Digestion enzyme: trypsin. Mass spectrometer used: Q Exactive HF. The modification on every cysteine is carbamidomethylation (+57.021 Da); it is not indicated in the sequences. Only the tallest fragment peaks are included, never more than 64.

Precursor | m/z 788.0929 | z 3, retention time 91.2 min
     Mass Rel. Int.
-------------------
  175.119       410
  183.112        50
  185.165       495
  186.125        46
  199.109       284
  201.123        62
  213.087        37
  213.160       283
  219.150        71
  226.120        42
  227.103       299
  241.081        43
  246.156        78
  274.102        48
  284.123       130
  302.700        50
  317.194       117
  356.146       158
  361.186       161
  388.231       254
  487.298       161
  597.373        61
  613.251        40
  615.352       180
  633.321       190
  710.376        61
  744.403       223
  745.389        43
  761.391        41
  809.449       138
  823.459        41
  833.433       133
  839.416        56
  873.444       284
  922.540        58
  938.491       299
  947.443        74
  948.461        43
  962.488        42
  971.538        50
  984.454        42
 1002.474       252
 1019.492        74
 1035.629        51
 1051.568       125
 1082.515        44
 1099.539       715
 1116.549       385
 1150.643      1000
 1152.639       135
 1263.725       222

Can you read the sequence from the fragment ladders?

The precursor at m/z 788.0929, charge 3+, has a neutral mass of 2361.257 Da.

Beginning at water plus a proton (19.018), read the y ions from the C-terminus:
y1 175.119: +156.101 = R
y2 246.156: +71.037 = A
y3 317.194: +71.038 = A
y4 388.231: +71.037 = A
y5 487.298: +99.067 = V
y6 615.352: +128.054 = Q
y7 744.403: +129.051 = E
y8 873.444: +129.041 = E
y9 1002.474: +129.030 = E
y10 1099.539: +97.065 = P
What is left from the last y ion to MH+: 1262.73 = an unread stretch

The b-ion series, read from the N-terminus, with a start of 1.007 (one proton):
b2 213.160: +212.153 = maybe L/I + V; order not shown
b? 597.373: +384.213 = an unread stretch
b? 809.449: +212.076 = maybe D + P; order not shown
b? 922.540: +113.091 = L/I
b? 1035.629: +113.089 = L/I
b? 1150.643: +115.014 = D
b? 1263.725: +113.082 = L/I

Together the steps give [gap 212.153][gap 384.213][gap 212.076]LLDLPEEEQVAAAR, with each open stretch written as its mass. Each L may be isoleucine.

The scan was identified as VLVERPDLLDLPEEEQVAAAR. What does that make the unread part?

VL weighs 212.152, for the gap of 212.153.
VER weighs 384.212, for the gap of 384.213.
PD weighs 212.080, for the gap of 212.076.
Whole peptide: calculated 2361.254 Da, measured 2361.257.

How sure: firm, 99%
Peak assignments: y1+ at 175.119, y2+ at 246.156, y3+ at 317.194, y4+ at 388.231, y5+ at 487.298, y6+ at 615.352, y7+ at 744.403, y8+ at 873.444, y9+ at 1002.474, y10+ at 1099.539, b2+ at 213.160, b5+ at 597.373, b7+ at 809.449, b8+ at 922.540, b9+ at 1035.629, b10+ at 1150.643, b11+ at 1263.725, b16++ at 938.491, y10-NH3+ at 1082.515, a2+ at 185.165, int(PE-CO) at 199.109, int(PD) at 213.087, int(PE) at 227.103, int(PEE) at 356.146, int(PEEEQ) at 613.251
Probable second peptide in the scan: VFNVTGDVLNGEPGETVEVTER (3+), giving b3+ at 361.186, y5+ at 633.321, y7+ at 833.433, y10+ at 1116.549